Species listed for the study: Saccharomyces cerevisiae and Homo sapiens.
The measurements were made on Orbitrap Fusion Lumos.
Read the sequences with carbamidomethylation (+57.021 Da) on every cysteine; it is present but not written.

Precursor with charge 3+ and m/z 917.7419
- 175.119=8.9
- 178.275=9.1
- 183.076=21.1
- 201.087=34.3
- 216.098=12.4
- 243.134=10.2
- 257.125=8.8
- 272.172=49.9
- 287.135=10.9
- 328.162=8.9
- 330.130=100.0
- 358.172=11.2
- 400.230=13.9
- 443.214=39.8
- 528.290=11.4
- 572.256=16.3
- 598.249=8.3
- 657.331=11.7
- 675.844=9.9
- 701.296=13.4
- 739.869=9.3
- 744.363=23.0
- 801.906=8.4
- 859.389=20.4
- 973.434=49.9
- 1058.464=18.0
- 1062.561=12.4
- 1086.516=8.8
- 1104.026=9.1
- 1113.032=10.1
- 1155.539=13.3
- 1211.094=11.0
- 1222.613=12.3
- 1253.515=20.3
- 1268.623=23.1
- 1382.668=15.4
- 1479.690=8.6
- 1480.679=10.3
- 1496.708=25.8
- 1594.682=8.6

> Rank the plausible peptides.
[Acetyl]-SAEIEEATNAVNNLS[Phospho]INDSEQQPR, probability 0.99

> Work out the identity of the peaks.
175.119 = y(1), 183.076 = b(2)-H2O, 201.087 = b(2), 216.098 = int TN, 243.134 = int EI, 257.125 = int QQ, 272.172 = y(2), 287.135 = int ATN, 328.162 = int VNN, 330.130 = b(3), 358.172 = int ATNA, 400.230 = y(3), 443.214 = b(4), 528.290 = y(4), 572.256 = b(5), 657.331 = y(5), 701.296 = b(6), 744.363 = y(6), 859.389 = y(7), 973.434 = y(8), 1058.464 = b(10), 1086.516 = y(9), 1155.539 = y(10)-H3PO4, 1253.515 = y(10), 1268.623 = y(11)-H3PO4, 1382.668 = y(12)-H3PO4, 1496.708 = y(13)-H3PO4, 1594.682 = y(13)

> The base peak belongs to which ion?
For m/z 330.130, the assignment is b(3): the first 3 residues (SAE), charge 1+.

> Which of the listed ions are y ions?
y1, y2, y3, y4, y5, y6, y7, y8, y9, y10 and y13.

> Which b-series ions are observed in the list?
b2, b3, b4, b5, b6 and b10.